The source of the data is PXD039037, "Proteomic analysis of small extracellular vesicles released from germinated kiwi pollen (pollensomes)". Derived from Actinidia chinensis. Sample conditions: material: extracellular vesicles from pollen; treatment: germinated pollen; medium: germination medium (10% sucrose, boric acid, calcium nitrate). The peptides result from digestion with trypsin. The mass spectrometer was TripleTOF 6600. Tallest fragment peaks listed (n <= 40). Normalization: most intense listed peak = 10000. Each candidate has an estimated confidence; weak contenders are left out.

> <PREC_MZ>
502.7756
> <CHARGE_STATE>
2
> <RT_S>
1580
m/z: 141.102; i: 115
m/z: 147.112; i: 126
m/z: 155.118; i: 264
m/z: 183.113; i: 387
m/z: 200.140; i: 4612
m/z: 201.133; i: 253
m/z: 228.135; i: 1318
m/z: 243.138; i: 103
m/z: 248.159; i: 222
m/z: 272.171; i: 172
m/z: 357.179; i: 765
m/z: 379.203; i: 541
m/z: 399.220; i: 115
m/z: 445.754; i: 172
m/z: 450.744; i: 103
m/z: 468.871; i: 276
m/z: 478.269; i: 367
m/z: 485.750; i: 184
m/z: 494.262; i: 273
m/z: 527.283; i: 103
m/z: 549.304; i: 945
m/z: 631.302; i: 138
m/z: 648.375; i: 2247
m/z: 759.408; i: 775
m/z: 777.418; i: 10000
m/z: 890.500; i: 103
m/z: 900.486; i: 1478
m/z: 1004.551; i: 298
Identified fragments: y1 147.112 | y2 248.159 | y3 379.203 | y4 478.269 | y5 549.304 | y6 648.375 | y7 777.418 | y8 890.500 | y8 2+ 445.754 | b2 228.135 | b3 357.179 | b5 527.283 | y7-H2O 759.408 | a2 200.140 | precursor-NH3 2+ 494.262 | precursor 1004.551
Likeliest peptide: NIEVAVMTK
Match probability: 99%
Calculated monoisotopic mass: 1003.5372 Da
Precursor error: -0.6 ppm
Intensity explained: 86%
Bond coverage: 8 of 8
Measured neutral mass: 1003.537 Da
Order not shown by the fragments: none